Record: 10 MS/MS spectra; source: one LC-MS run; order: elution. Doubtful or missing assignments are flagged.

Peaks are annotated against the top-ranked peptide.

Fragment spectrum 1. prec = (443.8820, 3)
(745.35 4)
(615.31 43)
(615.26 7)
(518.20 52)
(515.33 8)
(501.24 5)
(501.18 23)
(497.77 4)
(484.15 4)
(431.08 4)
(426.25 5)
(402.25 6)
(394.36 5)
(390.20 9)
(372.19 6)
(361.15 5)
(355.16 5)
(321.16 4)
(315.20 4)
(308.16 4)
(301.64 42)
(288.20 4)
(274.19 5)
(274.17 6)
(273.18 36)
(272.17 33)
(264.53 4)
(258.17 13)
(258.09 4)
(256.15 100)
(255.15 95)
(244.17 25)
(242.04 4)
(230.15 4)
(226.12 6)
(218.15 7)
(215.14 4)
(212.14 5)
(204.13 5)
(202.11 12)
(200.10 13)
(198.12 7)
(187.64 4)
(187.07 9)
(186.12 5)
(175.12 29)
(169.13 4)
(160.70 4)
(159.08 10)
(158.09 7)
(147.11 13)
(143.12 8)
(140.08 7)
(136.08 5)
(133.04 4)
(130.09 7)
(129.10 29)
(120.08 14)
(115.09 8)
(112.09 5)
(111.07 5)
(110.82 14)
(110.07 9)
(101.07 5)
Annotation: 147.11 y1 +K; 204.13 y2 +G; 390.20 y4 +EG; 615.31 y6 +PQ; 308.16 y6(2+); 518.20 b4; 615.26 b5 +P; 129.10 y1-18; 130.09 y1-17; 186.12 y2-18; 372.19 y4-18; 501.24 y5-17; 501.18 b4-17; 355.16 int. PQE; 101.07 Imm-Q; 133.04 Imm-C(cam)
Proposed peptide: KC[Carbamidomethyl]DNPVPQEGGK with an M+1 precursor (secure)
Modifications: carbamidomethylation on C2 | Elemental formula: C54H89N17O20S | Matched intensity: 26% | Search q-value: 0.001 | Taxon: Xenopus laevis

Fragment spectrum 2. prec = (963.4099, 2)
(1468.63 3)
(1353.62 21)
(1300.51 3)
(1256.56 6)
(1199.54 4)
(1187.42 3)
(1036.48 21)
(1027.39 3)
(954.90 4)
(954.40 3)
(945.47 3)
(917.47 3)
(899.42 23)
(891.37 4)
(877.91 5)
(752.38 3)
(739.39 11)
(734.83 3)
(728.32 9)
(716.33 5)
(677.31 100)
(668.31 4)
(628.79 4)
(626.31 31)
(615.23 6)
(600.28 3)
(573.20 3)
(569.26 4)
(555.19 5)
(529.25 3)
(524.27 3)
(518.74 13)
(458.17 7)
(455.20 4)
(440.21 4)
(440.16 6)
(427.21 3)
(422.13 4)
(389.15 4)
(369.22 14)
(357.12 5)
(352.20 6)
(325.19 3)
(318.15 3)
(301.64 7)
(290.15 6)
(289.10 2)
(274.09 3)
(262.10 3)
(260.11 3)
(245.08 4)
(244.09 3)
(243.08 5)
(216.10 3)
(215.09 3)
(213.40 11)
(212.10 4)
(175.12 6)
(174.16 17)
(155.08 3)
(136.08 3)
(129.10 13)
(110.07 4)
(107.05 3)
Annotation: 175.12 y1 +R; 369.22 y3 +PP; 529.25 y4 +C[Carbamidomethyl]; 626.31 y5 +P; 739.39 y6 +L; 899.42 y7 +C[Carbamidomethyl]; 1036.48 y8 +H; 518.74 y8(2+); 1199.54 y9 +Y; 600.28 y9(2+); 1256.56 y10 +G; 628.79 y10(2+); 1353.62 y11 +P; 677.31 y11(2+); 734.83 y12(2+) +D; 243.08 b2 +C[Pyro-carbamidomethyl]V; 357.12 b3 +N; 458.17 b4 +T; 573.20 b5 +D; 1027.39 b9; 1187.42 b10 +C[Carbamidomethyl]; 1300.51 b11 +L; 352.20 y3-17; 440.16 b4-18; 555.19 b5-18; 215.09 a2; 954.40 prec-18(2+); 155.08 int. PG; 216.10 int. NT; 318.15 int. PGY; 455.20 int. PGYH; 615.23 int. PGYHC[Carbamidomethyl]; 728.32 int. PGYHC[Carbamidomethyl]L; 110.07 Imm-H; 136.08 Imm-Y; 954.90 prec-18(2+) M+1
Proposed peptide: C[Pyro-carbamidomethyl]VNTDPGYHC[Carbamidomethyl]LPC[Carbamidomethyl]PPR (favoured)

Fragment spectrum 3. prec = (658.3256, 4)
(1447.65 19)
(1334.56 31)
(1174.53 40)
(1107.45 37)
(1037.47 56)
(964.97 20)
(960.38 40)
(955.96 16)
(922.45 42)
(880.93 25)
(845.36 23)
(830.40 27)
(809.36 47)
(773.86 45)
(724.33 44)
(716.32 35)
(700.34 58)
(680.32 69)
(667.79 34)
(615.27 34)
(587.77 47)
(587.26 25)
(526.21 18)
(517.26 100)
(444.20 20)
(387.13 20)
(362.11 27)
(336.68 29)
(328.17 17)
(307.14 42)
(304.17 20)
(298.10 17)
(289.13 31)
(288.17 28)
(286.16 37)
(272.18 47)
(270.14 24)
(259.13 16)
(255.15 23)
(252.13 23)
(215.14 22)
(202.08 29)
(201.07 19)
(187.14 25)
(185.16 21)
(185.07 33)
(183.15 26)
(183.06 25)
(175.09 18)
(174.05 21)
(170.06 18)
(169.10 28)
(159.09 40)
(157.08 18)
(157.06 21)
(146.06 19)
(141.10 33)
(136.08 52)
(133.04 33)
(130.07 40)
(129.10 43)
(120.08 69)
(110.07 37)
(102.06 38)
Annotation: 517.26 y4; 259.13 y4(2+); 680.32 y5 +Y; 809.36 y6 +E; 922.45 y7 +I; 1037.47 y8 +D; 1174.53 y9 +H; 587.77 y9(2+); 1334.56 y10 +C[Carbamidomethyl]; 667.79 y10(2+); 1447.65 y11 +L; 724.33 y11(2+); 773.86 y12(2+) +V; 830.40 y13(2+) +L; 880.93 y14(2+) +T; 964.97 y16(2+) +PA; 202.08 b2 +SN; 362.11 b3 +C[Carbamidomethyl]; 587.26 b5 +KP; 700.34 b6 +I; 289.13 y2-17; 955.96 y16-18(2+); 141.10 int. PA-28; 169.10 int. PA; 187.14 int. TL-28; 215.14 int. TL; 252.13 int. PAT-18; 270.14 int. PAT; 298.10 int. C[Carbamidomethyl]H; 526.21 int. LC[Carbamidomethyl]HD; 102.06 Imm-E; 110.07 Imm-H; 133.04 Imm-C(cam); 136.08 Imm-Y
Proposed peptide: SNC[Carbamidomethyl]KPIPATLVLC[Carbamidomethyl]HDIEYPNMR with an M+2 precursor (secure)
Modifications: carbamidomethylation on C3 and carbamidomethylation on C13 | Elemental formula: C113H182N32O34S3 | Matched intensity: 57% | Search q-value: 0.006

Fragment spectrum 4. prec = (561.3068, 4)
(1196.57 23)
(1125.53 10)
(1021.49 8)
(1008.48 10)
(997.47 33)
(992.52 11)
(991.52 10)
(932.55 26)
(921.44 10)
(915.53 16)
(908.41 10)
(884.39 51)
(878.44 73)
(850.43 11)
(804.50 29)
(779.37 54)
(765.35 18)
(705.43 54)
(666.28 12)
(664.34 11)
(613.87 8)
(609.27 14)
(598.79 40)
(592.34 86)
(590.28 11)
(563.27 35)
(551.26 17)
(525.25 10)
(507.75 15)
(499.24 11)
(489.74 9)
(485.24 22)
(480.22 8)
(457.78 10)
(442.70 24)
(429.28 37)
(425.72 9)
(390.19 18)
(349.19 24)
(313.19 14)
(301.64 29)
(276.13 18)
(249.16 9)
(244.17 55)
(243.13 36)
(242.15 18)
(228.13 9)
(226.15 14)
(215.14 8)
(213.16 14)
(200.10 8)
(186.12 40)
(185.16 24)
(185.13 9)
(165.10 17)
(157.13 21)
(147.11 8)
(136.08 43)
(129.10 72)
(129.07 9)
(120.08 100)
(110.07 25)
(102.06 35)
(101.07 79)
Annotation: 147.11 y1 +K; 244.17 y2 +P; 429.28 y4 +GK; 592.34 y5 +Y; 705.43 y6 +L; 804.50 y7 +V; 932.55 y8 +Q; 276.13 b2 +FQ; 884.39 b7; 442.70 b7(2+); 997.47 b8 +I; 499.24 b8(2+); 1125.53 b9 +Q; 563.27 b9(2+); 1196.57 b10 +A; 598.79 b10(2+); 129.10 y1-18; 226.15 y2-18; 915.53 y8-17; 590.28 b10-17(2+); 157.13 int. AI-28; 185.13 int. AI; 185.16 int. VL-28; 186.12 int. GK; 200.10 int. QA; 213.16 int. VL; 228.13 int. QV; 242.15 int. QL; 313.19 int. IQA; 349.19 int. YGK; 101.07 Imm-Q; 110.07 Imm-H; 120.08 Imm-F; 136.08 Imm-Y
Proposed peptide: FQLHQDDIQAIQVLYGKPK with an M+1 precursor (secure)
Modifications: none | Elemental formula: C103H161N27O29 | Matched intensity: 67% | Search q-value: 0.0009 | Taxon: Xenopus laevis

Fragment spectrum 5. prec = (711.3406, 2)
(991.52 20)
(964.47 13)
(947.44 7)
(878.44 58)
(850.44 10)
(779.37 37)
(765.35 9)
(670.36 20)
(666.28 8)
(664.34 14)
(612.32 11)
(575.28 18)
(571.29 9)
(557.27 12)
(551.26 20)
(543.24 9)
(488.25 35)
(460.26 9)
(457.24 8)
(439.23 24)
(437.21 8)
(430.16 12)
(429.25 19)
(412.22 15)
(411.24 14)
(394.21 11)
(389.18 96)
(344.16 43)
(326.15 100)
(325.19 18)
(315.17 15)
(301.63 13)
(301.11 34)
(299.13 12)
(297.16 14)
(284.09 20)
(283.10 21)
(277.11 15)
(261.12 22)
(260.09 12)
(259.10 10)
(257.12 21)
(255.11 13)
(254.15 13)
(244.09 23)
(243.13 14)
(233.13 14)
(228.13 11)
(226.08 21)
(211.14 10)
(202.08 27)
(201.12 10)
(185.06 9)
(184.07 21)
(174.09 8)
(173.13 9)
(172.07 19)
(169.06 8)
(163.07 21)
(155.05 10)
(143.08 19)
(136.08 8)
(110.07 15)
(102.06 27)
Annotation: nothing assigned
Proposed peptide: unidentified

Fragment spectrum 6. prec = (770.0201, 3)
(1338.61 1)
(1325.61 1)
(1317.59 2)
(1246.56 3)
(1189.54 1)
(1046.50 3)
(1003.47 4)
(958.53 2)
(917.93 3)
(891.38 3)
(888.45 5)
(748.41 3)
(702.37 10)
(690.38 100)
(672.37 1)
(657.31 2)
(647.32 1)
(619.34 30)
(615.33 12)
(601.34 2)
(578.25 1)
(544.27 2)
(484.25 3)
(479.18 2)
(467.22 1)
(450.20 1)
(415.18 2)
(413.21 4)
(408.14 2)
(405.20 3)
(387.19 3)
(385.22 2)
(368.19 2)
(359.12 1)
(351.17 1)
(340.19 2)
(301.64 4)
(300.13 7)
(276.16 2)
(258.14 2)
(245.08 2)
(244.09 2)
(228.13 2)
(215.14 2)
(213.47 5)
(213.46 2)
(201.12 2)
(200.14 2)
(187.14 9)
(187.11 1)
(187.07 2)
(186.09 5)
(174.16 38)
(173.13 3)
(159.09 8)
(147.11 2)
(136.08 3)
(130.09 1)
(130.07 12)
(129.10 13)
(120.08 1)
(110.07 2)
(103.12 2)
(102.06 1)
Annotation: 147.11 y1 +K; 276.16 y2 +E; 405.20 y3 +E; 615.33 y5 +PI; 702.37 y6 +S; 888.45 y7 +W; 1003.47 y8 +D; 1189.54 y10 +GE; 1246.56 y11 +G; 1317.59 y12 +A; 186.09 b2 +AN; 300.13 b3 +N; 413.21 b4 +I; 484.25 b5 +A; 647.32 b6 +Y; 891.38 b8 +ED; 129.10 y1-18; 130.09 y1-17; 258.14 y2-18; 387.19 y3-18; 467.22 b5-17; 385.22 a4; 228.13 int. VAG; 244.09 int. GGE; 340.19 int. PIE; 359.12 int. GGED; 408.14 int. YED; 415.18 int. EDVA; 479.18 int. AYED; 102.06 Imm-E; 136.08 Imm-Y; 159.09 Imm-W
Proposed peptide: ANNIAYEDVAGGEDWSPIEEK with an M+1 precursor (secure)
Modifications: none | Elemental formula: C100H147N25O38 | Matched intensity: 32% | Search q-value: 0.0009

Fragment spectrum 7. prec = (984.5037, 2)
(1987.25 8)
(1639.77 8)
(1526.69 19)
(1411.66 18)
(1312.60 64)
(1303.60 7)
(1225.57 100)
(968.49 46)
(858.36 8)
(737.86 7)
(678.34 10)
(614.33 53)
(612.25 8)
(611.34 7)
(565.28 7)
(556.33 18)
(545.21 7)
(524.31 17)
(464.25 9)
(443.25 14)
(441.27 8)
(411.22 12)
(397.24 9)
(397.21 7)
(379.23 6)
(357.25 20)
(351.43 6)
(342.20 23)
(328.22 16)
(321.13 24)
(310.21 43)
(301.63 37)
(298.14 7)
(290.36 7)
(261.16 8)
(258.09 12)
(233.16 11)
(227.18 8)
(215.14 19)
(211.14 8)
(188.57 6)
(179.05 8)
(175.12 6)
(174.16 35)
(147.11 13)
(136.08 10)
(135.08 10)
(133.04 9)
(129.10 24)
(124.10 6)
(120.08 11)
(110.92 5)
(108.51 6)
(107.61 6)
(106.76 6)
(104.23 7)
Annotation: 147.11 y1 +K; 357.25 y3 +PL; 614.33 y5 +PC[Carbamidomethyl]; 968.49 y8 +PEQ; 1225.57 y10 +PC[Carbamidomethyl]; 1312.60 y11 +S; 1411.66 y12 +V; 1526.69 y13 +D; 1639.77 y14 +L; 215.14 b2 +LT; 328.22 b3 +L; 556.33 b5 +LD; 129.10 y1-18; 310.21 b3-18; 211.14 int. PL; 227.18 int. LL; 258.09 int. PC[Carbamidomethyl]; 342.20 int. LLD; 441.27 int. LLDV; 443.25 int. TLLD; 612.25 int. PC[Carbamidomethyl]PEQ; 133.04 Imm-C(cam)
Proposed peptide: LTLLDVSPC[Carbamidomethyl]PEQPC[Carbamidomethyl]PLK with an M+1 precursor (secure)
Modifications: carbamidomethylation on C9 and carbamidomethylation on C14 | Elemental formula: C86H143N21O27S2 | Matched intensity: 61% | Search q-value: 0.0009

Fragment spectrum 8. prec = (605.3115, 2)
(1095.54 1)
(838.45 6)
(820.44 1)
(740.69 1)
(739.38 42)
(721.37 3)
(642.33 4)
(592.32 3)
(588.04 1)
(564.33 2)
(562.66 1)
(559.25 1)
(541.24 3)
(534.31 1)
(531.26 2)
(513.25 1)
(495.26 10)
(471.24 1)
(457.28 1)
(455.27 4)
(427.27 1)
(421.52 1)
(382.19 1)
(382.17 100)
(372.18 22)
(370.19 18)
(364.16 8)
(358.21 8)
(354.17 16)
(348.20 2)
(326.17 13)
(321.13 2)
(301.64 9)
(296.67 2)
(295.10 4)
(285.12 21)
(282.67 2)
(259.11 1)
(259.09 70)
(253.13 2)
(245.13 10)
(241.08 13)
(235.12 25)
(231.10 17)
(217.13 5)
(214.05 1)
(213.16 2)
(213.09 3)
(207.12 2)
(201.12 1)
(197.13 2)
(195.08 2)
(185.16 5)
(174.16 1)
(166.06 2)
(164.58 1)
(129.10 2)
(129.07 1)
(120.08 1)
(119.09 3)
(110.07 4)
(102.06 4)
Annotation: 285.12 y2 +HE; 382.17 y3 +P; 495.26 y4 +L; 642.33 y5 +F; 739.38 y6 +P; 370.19 y6(2+); 838.45 y7 +V; 259.09 b2 +EE; 372.18 b3 +I; 471.24 b4 +V; 364.16 y3-18; 721.37 y6-18; 820.44 y7-18; 241.08 b2-18; 354.17 b3-18; 102.06 a1; 231.10 a2; 185.16 int. IV-28; 197.13 int. VP; 207.12 int. PH-28; 213.16 int. IV; 217.13 int. PF-28; 235.12 int. PH; 245.13 int. PF; 348.20 int. LPH; 358.21 int. PFL; 455.27 int. PFLP; 457.28 int. IVPF; 592.32 int. PFLPH; 110.07 Imm-H; 120.08 Imm-F
Proposed peptide: EEIVPFLPHE (secure)
Modifications: none | Elemental formula: C57H84N12O17 | Matched intensity: 86% | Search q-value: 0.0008

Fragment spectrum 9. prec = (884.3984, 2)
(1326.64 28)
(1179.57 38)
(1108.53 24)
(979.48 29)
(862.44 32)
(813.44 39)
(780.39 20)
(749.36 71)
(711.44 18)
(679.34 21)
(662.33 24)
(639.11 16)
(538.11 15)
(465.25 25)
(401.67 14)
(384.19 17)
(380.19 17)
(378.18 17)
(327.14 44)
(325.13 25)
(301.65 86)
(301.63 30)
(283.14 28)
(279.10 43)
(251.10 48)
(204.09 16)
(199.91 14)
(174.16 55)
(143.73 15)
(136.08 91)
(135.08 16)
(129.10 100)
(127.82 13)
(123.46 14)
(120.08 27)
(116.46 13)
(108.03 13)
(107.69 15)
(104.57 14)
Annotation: 465.25 y4; 679.34 y6 +VD; 780.39 y7 +T; 979.48 y9 +AQ; 1108.53 y10 +E; 1179.57 y11 +A; 1326.64 y12 +F; 279.10 b2 +N[Deamidated]Y; 129.10 y1-18; 251.10 a2; 120.08 Imm-F; 136.08 Imm-Y
Proposed peptide: N[Deamidated]YYFAEAQTVDFGNK (probable)
Modifications: deamidation on N1 | Elemental formula: C81H110N18O27 | Matched intensity: 42% | Taxon: Xenopus laevis

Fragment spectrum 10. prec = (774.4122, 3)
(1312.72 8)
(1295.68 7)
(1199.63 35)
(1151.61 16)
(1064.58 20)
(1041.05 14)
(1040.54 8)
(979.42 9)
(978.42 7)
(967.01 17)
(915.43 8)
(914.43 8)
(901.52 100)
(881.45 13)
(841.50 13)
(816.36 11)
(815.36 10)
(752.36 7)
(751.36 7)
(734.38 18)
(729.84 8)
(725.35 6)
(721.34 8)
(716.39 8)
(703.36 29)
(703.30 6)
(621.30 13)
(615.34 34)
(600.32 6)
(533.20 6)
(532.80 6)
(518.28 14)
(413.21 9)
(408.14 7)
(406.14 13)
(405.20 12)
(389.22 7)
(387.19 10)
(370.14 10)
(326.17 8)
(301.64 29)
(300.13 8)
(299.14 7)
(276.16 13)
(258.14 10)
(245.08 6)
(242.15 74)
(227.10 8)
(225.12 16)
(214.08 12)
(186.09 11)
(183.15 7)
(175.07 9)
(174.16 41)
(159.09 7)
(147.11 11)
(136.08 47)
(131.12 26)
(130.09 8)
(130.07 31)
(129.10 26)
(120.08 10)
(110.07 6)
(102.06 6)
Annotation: 147.11 y1 +K; 276.16 y2 +E; 405.20 y3 +E; 518.28 y4 +I; 841.50 y7 +PLI; 1199.63 y10 +PTC[Carbamidomethyl]; 600.32 y10(2+); 1312.72 y11 +L; 967.01 y17(2+); 1040.54 y18(2+) +F; 242.15 b2 +IQ; 389.22 b3 +F; 129.10 y1-18; 130.09 y1-17; 258.14 y2-18; 387.19 y3-18; 716.39 y12-18(2+); 225.12 b2-17; 326.17 int. PEV; 621.30 int. PEVASH; 102.06 Imm-E; 110.07 Imm-H; 120.08 Imm-F; 1041.05 y18(2+) M+1
Proposed peptide: IQFPEVASHLPTC[Carbamidomethyl]PLIIEEK (probable)
Modifications: carbamidomethylation on C13 | Elemental formula: C106H169N25O31S | Matched intensity: 36% | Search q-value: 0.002

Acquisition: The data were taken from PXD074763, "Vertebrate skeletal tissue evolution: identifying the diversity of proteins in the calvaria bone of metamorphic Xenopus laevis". Origin (species): Xenopus laevis. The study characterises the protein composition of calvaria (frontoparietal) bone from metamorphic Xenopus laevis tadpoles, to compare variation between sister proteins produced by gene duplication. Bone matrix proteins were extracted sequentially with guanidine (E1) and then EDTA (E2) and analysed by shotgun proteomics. Experimental condition: material: calvaria bone (frontoparietal); time: stage NF60 (metamorphic tadpole). Peptides were produced with trypsin as the protease. The fragmentation method was HCD, and the measurements were made on Q Exactive HF-X.